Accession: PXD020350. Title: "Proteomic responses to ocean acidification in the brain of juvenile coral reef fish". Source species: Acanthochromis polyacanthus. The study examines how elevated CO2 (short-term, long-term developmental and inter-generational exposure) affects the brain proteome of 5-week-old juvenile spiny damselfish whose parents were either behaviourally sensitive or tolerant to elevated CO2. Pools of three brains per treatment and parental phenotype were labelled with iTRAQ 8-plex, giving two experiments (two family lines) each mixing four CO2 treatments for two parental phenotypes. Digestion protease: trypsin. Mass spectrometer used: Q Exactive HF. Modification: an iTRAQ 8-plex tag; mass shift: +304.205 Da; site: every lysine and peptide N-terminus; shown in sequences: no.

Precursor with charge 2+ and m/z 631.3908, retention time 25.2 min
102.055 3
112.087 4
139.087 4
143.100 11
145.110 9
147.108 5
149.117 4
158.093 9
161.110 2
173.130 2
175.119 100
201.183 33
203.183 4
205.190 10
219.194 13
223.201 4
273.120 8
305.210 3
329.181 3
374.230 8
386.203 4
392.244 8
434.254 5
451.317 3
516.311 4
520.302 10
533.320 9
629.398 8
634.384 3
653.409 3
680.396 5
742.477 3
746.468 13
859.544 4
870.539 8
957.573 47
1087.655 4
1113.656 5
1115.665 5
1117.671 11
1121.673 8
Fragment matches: 175.12 [y1 +R]; 516.31 [y4 +ILD]; 629.40 [y5 +I]; 742.48 [y6 +L]; 870.54 [y7 +Q]; 392.24 [b1 +S]; 520.30 [b2 +Q]; 746.47 [b4 +LI]; 859.54 [b5 +I]; 1087.66 [b7 +LD]; 158.09 [y1-NH3]; 273.12 [y2-NH3]; 386.20 [y3-NH3]; 112.09 [immonium R-NH3]; 305.21 [whole tag]
Peptide call: SQLIILDR
Estimated probability: 99%
Modifications: only the fixed ones | Calculated mass: 1260.7708 Da | Precursor mass error: -3.0 ppm | Observed mass: 1260.767 Da | Stretches of unproven order: L6-D7